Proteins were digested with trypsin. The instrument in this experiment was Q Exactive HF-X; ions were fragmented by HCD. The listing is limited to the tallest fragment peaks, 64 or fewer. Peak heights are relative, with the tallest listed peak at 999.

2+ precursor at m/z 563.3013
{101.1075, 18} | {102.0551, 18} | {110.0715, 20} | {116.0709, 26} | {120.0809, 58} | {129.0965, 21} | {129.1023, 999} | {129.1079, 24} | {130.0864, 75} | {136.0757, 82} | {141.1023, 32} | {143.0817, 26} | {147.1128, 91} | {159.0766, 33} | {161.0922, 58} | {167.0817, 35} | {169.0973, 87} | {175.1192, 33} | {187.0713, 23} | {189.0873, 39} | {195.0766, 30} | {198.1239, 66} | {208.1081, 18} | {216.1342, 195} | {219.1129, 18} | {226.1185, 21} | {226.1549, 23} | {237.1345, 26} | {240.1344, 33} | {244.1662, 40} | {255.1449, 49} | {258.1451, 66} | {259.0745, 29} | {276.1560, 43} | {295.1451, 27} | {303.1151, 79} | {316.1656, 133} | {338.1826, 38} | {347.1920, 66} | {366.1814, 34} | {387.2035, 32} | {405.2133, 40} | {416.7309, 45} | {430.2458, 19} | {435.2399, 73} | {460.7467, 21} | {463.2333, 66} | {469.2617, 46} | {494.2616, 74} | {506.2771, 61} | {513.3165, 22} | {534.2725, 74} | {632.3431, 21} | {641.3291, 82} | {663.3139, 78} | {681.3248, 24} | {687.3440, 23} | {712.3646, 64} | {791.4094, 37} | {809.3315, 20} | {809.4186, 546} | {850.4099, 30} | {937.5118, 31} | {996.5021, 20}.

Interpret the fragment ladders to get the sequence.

Neutral precursor mass: 1124.588 Da, from m/z 563.3013 at charge 2+.

From the C-terminus, the y series, with water plus one proton (19.018) as its origin:
y1 147.1128: +128.0950 = K
y2 276.1560: +129.0432 = E
y3 347.1920: +71.0360 = A
y4 494.2616: +147.0696 = F
y5 641.3291: +147.0675 = F
y6 712.3646: +71.0355 = A
y7 809.4186: +97.0540 = P
y8 937.5118: +128.0932 = K
Mass difference, last y ion to MH+: 188.08 = a gap that may be S + T (this step gives no order)

Starting from a proton (1.007), the b series reads from the N-terminus:
b2 189.0873: +188.0800 = a gap that may be G + M, or S + T (this step gives no order)
b 632.3431: +443.2558 = an unassigned stretch

What the steps support is <188.0800>KPAFFAEK; they leave the rest open.

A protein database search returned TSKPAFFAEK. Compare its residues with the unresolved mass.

TS accounts for the 188.0800 gap (calc. 188.080).
Total: 1124.587 Da calculated, 1124.588 Da from the precursor.

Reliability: 99%
Identified fragments:
129.1023: y1-H2O
809.4186: y7
316.1656: internal PAF
147.1128: y1
641.3291: y5
663.3139: internal PAFFAE
130.0864: y1-NH3
494.2616: y4
534.2725: internal PAFFA
347.1920: y3
258.1451: y2-H2O
463.2333: internal PAFF
712.3646: y6
120.0809: immonium F
161.0922: a2
469.2617: y8(2+)
276.1560: y2
405.2133: y7(2+)
189.0873: b2
791.4094: y7-H2O
366.1814: internal AFF
937.5118: y8
460.7467: y8-NH3(2+)
632.3431: b6
102.0551: immonium E
101.1075: immonium K